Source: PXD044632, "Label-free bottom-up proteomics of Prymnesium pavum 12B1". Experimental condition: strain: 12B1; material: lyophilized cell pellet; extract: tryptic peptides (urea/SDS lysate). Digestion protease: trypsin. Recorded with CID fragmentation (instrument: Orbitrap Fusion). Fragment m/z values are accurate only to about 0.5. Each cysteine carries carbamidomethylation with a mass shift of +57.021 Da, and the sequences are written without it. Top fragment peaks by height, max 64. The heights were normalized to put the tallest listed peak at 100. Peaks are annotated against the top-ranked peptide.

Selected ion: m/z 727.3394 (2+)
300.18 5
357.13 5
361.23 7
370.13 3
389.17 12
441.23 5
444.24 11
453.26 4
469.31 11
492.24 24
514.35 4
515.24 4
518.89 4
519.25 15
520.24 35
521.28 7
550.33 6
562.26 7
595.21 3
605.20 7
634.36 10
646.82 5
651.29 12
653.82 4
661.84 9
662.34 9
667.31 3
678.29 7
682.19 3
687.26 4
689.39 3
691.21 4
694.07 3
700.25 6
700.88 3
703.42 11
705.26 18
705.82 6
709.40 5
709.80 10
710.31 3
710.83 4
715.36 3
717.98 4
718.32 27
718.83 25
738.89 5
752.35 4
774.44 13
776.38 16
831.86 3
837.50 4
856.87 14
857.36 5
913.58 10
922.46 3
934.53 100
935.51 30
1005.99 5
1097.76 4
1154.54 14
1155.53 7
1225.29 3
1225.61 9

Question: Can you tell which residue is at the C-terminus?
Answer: K = lysine.

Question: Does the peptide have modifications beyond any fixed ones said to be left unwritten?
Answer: No.

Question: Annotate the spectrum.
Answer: 550.33: y5; 651.29: y6 +T; 837.50: y8 +SV; 934.53: y9 +P; 1154.54: y11 +GY; 1225.61: y12 +A; 661.84: y13²⁺ +P; 300.18: b3 +MPA; 357.13: b4 +G; 520.24: b5 +Y; 634.36: y6-NH3; 492.24: a5; 718.32: precursor-H2O²⁺; 521.28: b5 isotope; 935.51: y9 isotope; 1155.53: y11 isotope

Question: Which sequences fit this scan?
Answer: MPAGYPSVTMQGSK [very high, 99%]

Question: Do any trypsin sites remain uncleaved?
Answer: No missed sites.

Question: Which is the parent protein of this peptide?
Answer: Uncharacterized protein (AB1Y20_013014, A0AB34IN34), residues 323 to 336; the same sequence is also encoded elsewhere (other genes: 1).

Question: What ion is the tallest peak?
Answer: The signal at m/z 934.53 is annotated y9: the last 9 residues (PSVTMQGSK), charge 1+.